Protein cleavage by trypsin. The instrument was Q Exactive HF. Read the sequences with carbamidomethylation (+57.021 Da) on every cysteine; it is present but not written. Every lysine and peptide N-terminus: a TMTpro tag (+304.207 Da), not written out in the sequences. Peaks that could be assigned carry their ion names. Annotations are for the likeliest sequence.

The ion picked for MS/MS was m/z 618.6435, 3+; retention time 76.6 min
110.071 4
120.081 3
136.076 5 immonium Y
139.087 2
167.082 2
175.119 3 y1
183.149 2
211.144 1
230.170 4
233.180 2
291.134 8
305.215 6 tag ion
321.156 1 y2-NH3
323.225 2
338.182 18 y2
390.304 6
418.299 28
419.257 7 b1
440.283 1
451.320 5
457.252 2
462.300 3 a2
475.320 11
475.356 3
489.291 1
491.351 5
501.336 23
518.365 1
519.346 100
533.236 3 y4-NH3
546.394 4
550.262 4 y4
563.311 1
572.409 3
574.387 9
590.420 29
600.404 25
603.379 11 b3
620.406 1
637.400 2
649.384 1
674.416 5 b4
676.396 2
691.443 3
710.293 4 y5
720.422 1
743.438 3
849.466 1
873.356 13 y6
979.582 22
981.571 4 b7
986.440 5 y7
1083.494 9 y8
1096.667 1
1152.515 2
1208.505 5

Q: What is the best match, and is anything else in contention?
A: NALAN[-17.0265]PLYCPDYR 90%

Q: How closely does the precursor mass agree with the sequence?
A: Using the theoretical m/z of 618.6440, one obtains an error of -0.9 ppm.

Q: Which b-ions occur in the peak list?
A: b1, b3, b4 and b7.